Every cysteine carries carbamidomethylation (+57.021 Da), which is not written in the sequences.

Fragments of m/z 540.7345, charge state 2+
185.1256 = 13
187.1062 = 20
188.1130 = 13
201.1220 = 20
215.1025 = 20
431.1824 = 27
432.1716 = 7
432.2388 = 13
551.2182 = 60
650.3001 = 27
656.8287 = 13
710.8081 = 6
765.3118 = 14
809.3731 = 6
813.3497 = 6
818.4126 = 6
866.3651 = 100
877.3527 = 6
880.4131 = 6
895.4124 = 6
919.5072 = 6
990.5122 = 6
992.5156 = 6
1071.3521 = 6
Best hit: DVTDVTCDR
Confidence: almost certain, 99%
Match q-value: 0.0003
Fragment assignments:
y7 866.3651
y4 551.2182
b4 431.1824
y5 650.3001
a2 187.1062
internal VT 201.1220
b2 215.1025
y6 765.3118
y3-H2O 432.1716

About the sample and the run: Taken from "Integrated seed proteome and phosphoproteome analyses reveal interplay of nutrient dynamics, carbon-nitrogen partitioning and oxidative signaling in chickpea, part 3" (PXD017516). Biological source: Cicer arietinum. The proteins had been digested by trypsin. Measurements were performed with TripleTOF 6600 as the instrument.